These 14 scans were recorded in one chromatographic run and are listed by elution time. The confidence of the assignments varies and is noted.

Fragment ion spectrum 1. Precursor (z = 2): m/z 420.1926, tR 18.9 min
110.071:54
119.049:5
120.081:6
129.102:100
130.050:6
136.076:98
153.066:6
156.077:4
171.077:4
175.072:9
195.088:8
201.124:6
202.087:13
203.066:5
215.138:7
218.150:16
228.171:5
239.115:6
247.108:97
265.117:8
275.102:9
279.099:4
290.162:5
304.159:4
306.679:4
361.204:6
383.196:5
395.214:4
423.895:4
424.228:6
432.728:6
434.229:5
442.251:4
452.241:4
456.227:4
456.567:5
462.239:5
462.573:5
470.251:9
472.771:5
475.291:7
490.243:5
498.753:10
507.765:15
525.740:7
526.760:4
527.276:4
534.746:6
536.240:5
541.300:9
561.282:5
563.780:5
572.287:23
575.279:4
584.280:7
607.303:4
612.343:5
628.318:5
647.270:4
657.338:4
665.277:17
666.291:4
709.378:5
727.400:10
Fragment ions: none
Leading candidate: no confident match

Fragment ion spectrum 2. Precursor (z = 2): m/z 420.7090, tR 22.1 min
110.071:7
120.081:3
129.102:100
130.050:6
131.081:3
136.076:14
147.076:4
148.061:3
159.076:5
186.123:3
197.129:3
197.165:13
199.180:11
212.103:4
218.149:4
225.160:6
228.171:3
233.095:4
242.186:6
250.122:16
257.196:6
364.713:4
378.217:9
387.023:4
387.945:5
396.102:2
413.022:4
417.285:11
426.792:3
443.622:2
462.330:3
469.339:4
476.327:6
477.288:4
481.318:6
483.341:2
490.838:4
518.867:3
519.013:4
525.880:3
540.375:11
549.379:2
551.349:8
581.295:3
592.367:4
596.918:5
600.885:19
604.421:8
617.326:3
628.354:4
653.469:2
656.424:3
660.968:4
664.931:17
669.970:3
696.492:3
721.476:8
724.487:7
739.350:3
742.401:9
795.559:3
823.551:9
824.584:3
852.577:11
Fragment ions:
y2	218.149
y5	581.295
y7	739.350
b2	159.076
a2	131.081
imm. F	120.081
Leading candidate: TGTDFTKA (weak, 45%)

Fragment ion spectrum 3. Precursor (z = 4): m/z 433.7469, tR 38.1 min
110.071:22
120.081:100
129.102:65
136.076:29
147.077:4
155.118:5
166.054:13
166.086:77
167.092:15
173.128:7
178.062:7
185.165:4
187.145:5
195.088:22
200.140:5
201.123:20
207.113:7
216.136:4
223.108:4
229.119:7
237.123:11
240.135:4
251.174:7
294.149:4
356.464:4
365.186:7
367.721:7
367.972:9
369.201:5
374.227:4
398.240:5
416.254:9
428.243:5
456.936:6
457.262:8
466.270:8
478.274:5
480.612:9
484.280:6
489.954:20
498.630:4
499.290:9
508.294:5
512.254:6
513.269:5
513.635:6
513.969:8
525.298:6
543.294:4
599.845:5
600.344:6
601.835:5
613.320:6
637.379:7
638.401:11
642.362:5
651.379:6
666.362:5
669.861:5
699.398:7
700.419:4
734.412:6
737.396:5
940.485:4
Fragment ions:
y1	166.086
y2	237.123
b2	195.088
b8	940.485
b11^2	642.362
b12^3	466.270
b13^3	499.290
a2	167.092
imm. H	110.071
imm. F	120.081
Leading candidate: GHLRSFQNKKSLVAF (strong, 90%)
Mods: none
From protein: Replication protein A 32 kDa subunit (RPA2, P15927)
Residues: 130-144

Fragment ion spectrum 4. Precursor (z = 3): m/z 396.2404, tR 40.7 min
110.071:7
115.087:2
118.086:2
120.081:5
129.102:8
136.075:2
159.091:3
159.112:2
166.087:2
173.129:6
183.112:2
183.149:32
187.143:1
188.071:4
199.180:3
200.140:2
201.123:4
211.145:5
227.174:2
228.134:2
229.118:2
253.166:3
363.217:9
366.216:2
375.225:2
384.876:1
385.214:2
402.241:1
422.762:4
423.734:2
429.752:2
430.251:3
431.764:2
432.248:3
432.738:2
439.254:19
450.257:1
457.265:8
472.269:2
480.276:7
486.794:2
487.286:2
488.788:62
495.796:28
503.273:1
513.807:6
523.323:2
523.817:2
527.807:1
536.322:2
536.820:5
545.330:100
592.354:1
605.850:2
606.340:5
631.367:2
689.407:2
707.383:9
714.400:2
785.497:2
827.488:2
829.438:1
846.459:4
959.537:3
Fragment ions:
y1	118.086
y3	402.241
y5	606.340
y6	707.383
y7^2	432.248
y8^2	488.788
y9^2	545.330
b2	211.145
y2-18	228.134
y2-17	229.118
y3-17	385.214
y7-17	846.459
y7-17^2	423.734
y8-17	959.537
y8-17^2	480.276
y9-18^2	536.322
y9-17^2	536.820
a2	183.149
IL-28 internal	199.180
IL internal	227.174
imm. F	120.081
Leading candidate: PILRTGFRQV (very strong, 98%)
Mods: none
From protein: DNA replication licensing factor MCM7 (MCM7, P33993)
Residues: 279-288

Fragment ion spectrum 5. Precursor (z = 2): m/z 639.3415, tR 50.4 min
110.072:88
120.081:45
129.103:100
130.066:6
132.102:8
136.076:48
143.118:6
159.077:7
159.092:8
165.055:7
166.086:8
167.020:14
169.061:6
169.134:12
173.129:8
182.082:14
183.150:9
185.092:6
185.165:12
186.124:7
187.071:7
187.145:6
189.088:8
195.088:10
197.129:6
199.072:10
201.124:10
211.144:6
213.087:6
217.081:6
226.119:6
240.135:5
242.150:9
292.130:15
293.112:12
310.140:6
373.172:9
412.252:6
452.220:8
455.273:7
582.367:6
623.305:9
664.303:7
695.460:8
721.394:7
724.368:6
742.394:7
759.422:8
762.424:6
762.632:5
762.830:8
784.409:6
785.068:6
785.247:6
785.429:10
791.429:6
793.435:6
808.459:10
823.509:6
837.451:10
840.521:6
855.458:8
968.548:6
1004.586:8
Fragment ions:
y1	182.082
y2	310.140
y7	808.459
y9	1004.586
b2	187.071
b9	855.458
b10	968.548
y2-18	292.130
y2-17	293.112
y7-17	791.429
b2-18	169.061
b5-18	452.220
b8-18	724.368
b9-18	837.451
a2	159.077
imm. Y	136.076
Leading candidate: EGSPVSKGILQY (very strong, 98%)
Mods: none
From protein: Ribonucleoside-diphosphate reductase large subunit (RRM1, P23921)
Residues: 557-568

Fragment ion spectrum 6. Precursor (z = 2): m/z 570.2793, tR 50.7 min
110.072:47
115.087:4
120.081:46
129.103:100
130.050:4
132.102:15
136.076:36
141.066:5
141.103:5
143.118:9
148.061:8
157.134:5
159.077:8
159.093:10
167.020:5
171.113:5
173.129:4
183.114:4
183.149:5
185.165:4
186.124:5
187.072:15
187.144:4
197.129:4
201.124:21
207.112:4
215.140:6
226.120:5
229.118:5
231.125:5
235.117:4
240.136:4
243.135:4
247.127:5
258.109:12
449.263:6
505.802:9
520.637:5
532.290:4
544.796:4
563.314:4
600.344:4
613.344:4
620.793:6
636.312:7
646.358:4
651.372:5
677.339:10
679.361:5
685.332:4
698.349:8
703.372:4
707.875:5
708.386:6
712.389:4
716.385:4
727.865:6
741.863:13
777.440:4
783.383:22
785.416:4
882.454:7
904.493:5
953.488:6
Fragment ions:
y6	636.312
y7	783.383
y8	882.454
y9	953.488
b2	187.072
b3	258.109
a2	159.077
imm. F	120.081
Leading candidate: GEAVFARCLSS (moderate, 70%)

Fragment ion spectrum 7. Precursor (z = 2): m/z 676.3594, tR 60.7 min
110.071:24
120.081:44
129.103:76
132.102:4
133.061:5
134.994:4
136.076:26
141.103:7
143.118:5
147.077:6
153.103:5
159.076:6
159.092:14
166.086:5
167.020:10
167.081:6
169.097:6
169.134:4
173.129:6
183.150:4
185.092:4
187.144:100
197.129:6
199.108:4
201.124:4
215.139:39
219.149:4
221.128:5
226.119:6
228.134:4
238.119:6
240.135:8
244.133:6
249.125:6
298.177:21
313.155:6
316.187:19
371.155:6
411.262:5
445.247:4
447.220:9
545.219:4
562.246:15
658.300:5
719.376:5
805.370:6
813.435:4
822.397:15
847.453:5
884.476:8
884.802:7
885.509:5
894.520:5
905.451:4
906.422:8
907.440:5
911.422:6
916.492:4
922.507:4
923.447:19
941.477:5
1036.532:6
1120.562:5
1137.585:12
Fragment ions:
y4	447.220
y5	562.246
y7	822.397
y8	923.447
y9	1036.532
y10	1137.585
b2	215.139
b3	316.187
y5-17	545.219
y6-17	658.300
y7-17	805.370
y8-17	906.422
y10-17	1120.562
b2-18	197.129
b3-18	298.177
b4-18	411.262
a2	187.144
TF-28 internal	221.128
TF internal	249.125
imm. F	120.081
Leading candidate: TITLTFIDKNGE (very strong, 99%)
Mods: none
From protein: Activator of 90 kDa heat shock protein ATPase homolog 1 (AHSA1, O95433)
Residues: 286-297

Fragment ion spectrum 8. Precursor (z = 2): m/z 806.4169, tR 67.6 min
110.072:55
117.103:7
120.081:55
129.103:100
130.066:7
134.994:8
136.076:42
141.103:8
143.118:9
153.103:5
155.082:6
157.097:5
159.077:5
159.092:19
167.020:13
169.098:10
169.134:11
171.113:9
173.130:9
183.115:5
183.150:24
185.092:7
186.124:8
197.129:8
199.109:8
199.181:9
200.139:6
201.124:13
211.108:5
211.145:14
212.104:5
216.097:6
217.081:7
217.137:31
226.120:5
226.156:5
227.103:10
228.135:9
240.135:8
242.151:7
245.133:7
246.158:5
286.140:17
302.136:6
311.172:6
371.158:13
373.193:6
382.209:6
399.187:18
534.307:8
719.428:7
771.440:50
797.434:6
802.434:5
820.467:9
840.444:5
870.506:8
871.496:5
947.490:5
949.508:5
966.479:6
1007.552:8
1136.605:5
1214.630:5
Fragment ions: none
Leading candidate: no reliable match

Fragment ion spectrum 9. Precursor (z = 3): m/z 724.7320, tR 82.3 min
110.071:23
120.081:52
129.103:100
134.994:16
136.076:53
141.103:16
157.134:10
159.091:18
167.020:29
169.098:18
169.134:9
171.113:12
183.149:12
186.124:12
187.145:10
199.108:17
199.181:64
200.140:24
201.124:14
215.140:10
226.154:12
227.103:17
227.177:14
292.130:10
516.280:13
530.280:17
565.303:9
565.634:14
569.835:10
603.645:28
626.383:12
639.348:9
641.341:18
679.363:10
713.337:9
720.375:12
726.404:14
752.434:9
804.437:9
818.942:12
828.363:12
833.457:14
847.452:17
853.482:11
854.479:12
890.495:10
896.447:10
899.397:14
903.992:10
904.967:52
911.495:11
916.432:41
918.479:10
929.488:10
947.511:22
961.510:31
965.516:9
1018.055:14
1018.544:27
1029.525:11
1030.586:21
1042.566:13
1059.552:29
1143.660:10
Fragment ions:
y8	916.432
y9	1029.525
b2	227.177
b10	1030.586
b11	1143.660
y8-17	899.397
y15-18^2	818.942
a2	199.181
GAY internal	292.130
PRQLCD internal	713.337
imm. Y	136.076
Leading candidate: LIGAYAKALEIIPRQLCDNA (weak, 45%)

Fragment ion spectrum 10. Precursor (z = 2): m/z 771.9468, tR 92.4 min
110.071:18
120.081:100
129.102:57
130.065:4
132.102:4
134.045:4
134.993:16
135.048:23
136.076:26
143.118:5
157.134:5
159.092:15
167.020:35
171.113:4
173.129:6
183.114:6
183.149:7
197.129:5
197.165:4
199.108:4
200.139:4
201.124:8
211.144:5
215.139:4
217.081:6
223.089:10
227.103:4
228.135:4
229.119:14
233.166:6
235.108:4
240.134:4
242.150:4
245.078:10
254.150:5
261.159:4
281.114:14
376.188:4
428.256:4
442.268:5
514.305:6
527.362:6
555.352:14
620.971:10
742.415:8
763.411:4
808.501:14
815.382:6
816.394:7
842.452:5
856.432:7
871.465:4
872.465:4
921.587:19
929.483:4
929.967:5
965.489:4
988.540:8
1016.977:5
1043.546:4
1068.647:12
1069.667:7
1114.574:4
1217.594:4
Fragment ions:
y9	988.540
b2	200.139
b4	442.268
b5	555.352
b8	808.501
b9	921.587
b10	1068.647
y2-18	229.119
b2-17	183.114
PGV internal	254.150
FID internal	376.188
PGVLF internal	514.305
imm. F	120.081
Leading candidate: KAEIIPGVLFIDEV (strong, 90%)
Mods: none
From protein: RuvB-like 2 (RUVBL2, Q9Y230)
Residues: 288-301

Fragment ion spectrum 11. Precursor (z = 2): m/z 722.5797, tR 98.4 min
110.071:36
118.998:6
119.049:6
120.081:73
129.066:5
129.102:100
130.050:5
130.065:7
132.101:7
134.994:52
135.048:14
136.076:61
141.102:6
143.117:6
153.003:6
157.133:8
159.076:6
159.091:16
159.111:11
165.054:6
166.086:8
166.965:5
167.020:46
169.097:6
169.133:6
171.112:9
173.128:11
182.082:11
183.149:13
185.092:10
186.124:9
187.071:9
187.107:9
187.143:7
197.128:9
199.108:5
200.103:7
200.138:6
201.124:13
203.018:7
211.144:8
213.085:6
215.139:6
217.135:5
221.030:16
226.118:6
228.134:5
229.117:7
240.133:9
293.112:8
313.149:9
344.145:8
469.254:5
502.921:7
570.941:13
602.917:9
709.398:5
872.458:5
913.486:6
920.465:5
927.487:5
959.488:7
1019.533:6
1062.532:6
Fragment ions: none
Leading candidate: unidentified

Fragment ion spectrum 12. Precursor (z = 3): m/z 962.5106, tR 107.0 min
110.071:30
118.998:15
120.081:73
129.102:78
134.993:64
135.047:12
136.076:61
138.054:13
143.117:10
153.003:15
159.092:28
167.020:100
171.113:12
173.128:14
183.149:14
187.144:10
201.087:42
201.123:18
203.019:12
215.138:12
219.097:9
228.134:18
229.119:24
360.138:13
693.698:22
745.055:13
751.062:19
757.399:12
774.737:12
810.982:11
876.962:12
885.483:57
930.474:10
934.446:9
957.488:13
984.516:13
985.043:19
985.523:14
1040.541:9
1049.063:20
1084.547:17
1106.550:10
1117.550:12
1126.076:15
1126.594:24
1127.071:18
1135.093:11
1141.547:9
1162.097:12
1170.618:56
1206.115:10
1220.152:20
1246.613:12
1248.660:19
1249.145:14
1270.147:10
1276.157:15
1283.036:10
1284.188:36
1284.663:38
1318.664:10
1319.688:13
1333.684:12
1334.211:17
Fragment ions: none
Leading candidate: unassigned

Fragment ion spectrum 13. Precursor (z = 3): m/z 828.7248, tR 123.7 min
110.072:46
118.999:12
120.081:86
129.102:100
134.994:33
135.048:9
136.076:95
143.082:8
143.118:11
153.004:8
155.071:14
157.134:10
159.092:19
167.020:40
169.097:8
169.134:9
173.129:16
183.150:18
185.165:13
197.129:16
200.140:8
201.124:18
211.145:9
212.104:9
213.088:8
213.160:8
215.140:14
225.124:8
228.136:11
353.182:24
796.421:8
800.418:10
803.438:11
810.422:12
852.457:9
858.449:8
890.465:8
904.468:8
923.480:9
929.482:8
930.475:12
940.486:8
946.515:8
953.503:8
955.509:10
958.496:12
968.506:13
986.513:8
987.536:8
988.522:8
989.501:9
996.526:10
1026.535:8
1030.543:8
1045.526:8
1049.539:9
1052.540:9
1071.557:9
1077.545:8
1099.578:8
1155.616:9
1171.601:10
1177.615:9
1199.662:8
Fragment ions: none
Leading candidate: no confident match

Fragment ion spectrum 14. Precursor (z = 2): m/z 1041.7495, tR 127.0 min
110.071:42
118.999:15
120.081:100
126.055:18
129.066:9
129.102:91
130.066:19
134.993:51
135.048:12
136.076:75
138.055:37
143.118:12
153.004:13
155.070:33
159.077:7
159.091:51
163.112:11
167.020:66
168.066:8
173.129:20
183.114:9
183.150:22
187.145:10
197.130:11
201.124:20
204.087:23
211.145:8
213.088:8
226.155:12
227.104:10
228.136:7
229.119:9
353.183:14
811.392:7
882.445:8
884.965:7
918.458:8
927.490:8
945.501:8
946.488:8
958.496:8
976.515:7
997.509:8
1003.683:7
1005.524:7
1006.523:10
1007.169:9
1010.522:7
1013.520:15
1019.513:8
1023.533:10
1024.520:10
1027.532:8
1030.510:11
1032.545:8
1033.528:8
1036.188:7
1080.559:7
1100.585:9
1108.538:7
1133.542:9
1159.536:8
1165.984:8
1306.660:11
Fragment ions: none
Leading candidate: no reliable match

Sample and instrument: The study covers Escherichia coli and Homo sapiens. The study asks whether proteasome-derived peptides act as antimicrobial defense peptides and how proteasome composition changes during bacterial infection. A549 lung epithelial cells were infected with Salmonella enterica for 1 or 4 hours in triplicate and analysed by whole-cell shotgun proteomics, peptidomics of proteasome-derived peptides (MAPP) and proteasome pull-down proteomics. Conditions of this sample: strain: A549; material: cells. Digestion: none; peptides measured without protease treatment. The mass spectrometer used was Orbitrap Exploris 480, with HCD as the fragmentation method.